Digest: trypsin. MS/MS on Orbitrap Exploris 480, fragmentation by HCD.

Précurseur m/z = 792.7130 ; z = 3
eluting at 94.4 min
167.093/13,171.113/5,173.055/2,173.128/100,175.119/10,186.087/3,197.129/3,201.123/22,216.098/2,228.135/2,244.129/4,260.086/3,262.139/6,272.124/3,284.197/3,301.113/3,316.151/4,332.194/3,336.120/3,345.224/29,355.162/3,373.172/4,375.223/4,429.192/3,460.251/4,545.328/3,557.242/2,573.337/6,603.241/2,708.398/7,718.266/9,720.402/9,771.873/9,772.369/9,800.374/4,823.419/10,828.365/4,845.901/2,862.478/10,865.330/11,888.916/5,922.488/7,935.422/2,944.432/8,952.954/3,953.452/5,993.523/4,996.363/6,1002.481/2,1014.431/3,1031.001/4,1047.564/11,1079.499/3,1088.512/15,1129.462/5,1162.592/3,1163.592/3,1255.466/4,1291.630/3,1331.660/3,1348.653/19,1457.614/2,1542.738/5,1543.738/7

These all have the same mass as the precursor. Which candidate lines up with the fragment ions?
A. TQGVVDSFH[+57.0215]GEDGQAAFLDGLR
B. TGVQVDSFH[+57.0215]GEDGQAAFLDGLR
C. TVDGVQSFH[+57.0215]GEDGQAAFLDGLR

Candidate C, TVDGVQSFH[+57.0215]GEDGQAAFLDGLR. b and y ions with a match: 13 for A, 13 for B and 20 for C.

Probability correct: 90%
Assignments:
* 175.119 = y1
* 345.224 = y3
* 460.251 = y4
* 573.337 = y5
* 720.402 = y6
* 862.478 = y8
* 1047.564 = y10
* 1162.592 = y11
* 1291.630 = y12
* 1348.653 = y13
* 1542.738 = y14
* 771.873 = y14++
* 888.916 = y16++
* 952.954 = y17++
* 1002.481 = y18++
* 1031.001 = y19++
* 1088.512 = y20++
* 201.123 = b2
* 316.151 = b3
* 373.172 = b4
* 944.432 = y17-NH3++
* 1079.499 = y20-H2O++
* 355.162 = b4-H2O
* 173.128 = a2
* 171.113 = GL internal
* 173.055 = DG internal
* 186.087 = GQ internal
* 216.098 = QS internal
* 228.135 = VQ internal
* 272.124 = VDG internal
* 301.113 = DGQ internal
* 429.192 = SFH[+57.0215] internal
* 772.369 = y14++ iso1
* 953.452 = y17++ iso1
* 1163.592 = y11 iso1
* 1543.738 = y14 iso1